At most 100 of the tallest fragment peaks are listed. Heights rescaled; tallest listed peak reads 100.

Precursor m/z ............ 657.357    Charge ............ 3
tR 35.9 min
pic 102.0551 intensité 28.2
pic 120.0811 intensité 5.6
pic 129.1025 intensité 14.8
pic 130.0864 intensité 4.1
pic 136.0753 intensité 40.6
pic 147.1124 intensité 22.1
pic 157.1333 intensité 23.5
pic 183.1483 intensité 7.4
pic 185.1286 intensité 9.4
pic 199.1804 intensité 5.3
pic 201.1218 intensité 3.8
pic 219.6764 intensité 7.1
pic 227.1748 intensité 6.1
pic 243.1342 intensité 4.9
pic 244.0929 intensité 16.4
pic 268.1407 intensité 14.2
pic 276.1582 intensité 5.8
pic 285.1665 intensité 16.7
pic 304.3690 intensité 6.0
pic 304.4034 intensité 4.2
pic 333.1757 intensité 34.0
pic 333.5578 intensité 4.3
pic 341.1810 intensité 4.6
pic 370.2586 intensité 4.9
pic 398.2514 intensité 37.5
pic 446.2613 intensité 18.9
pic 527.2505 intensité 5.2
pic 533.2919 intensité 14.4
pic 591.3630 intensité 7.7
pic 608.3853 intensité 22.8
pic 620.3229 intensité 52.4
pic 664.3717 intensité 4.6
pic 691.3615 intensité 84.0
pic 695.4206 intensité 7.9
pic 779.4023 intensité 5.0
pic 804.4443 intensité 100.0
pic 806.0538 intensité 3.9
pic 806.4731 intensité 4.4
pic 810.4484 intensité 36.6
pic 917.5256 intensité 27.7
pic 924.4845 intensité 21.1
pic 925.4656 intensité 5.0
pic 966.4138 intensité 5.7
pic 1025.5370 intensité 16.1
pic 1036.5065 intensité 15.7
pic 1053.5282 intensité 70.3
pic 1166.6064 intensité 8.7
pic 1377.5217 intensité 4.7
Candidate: unassigned
Measured neutral mass: 1969.049 Da

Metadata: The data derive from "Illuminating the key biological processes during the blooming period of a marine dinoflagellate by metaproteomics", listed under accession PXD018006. The sample is from Prorocentrum donghaiense. Trypsin digestion, Strata-X C18 desalting, high-pH reversed-phase fractionation into 10 fractions, each analysed twice by nano-LC-MS/MS on a Q Exactive HF, data-dependent top-30 acquisition, label-free. The sample: material: cells (field phytoplankton); setting: coastal sea, dinoflagellate bloom area; extract: tryptic peptides, high-pH reversed-phase fraction. The proteins were cleaved with trypsin. Instrument = Q Exactive HF; fragmentation = HCD.